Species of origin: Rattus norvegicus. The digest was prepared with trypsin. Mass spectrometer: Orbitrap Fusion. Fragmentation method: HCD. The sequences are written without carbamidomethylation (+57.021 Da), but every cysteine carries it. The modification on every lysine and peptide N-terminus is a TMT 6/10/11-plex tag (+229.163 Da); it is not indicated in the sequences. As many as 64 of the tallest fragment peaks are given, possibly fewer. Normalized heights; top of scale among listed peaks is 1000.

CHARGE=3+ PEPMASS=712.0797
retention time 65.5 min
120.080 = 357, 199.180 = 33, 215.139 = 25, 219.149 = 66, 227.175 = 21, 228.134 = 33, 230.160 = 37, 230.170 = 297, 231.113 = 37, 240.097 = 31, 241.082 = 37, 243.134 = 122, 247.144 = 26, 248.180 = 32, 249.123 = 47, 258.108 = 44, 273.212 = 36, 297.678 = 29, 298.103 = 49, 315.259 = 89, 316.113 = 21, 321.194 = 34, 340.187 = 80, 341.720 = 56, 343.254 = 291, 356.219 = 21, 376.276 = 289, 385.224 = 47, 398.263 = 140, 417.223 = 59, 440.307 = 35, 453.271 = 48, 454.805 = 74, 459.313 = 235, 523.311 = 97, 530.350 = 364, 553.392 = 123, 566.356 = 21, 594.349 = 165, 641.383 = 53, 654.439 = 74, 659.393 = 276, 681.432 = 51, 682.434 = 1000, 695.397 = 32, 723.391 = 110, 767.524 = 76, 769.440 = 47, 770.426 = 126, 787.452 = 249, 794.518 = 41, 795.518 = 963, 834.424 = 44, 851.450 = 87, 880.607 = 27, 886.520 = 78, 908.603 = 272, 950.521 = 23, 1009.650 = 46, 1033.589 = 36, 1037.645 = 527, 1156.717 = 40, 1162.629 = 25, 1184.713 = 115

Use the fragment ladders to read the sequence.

The precursor ion at m/z 712.0797 carries charge 3+, so its neutral mass is 2133.217 Da.

With water plus a proton (19.018) as the starting point, the y ladder from the C-terminus reads:
y1 376.276: +357.258 = K(+229.16)
y2 523.311: +147.035 = M(+15.99)
y3 594.349: +71.038 = A
y4 723.391: +129.042 = E
y5 851.450: +128.059 = Q
y6 950.521: +99.071 = V
Last y -> MH+ (whole peptide): 1183.70 = an open gap

b fragments, read from the N-terminus, starting with one proton (1.007):
b1 343.254: +342.247 = L/I with the terminal +229.16
b2 440.307: +97.053 = P
b3 553.392: +113.085 = L/I
b4 682.434: +129.042 = E
b5 795.518: +113.084 = L/I
b6 908.603: +113.085 = L/I
b7 1037.645: +129.042 = E
b8 1184.713: +147.068 = F

Peptide matched to the spectrum: LPLEILEFVQEAM[Oxidation]K, computed mass 2133.216 Da. The mass differences alone cannot distinguish L from I.

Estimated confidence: 0.99
Assigned peaks: {"y1": 376.276, "y2": 523.311, "y3": 594.349, "y3^2": 297.678, "y4": 723.391, "y5": 851.450, "y6": 950.521, "b1": 343.254, "b2": 440.307, "b3": 553.392, "b4": 682.434, "b5": 795.518, "b6": 908.603, "b7": 1037.645, "b8": 1184.713, "y2-CH4SO": 459.313, "y3-CH4SO": 530.350, "y4-CH4SO": 659.393, "y5-CH4SO": 787.452, "y5-NH3": 834.424, "y5-H2O^2": 417.223, "y6-CH4SO": 886.520, "y7-CH4SO": 1033.589, "y8-CH4SO": 1162.629, "a1": 315.259, "a4": 654.439, "a5": 767.524, "a6": 880.607, "a7": 1009.650, "a8": 1156.717, "IL-CO internal": 199.180, "LE-CO internal": 215.139, "FV-CO internal": 219.149, "IL internal": 227.175, "VQ internal": 228.134, "QE-H2O internal": 240.097, "LE internal": 243.134, "FV internal": 247.144, "QE internal": 258.108, "PLE internal": 340.187, "LEI internal": 356.219, "PLEI internal": 453.271, "PLEIL internal": 566.356, "PLEILE internal": 695.397, "immonium F": 120.080, "tag ion": 230.170}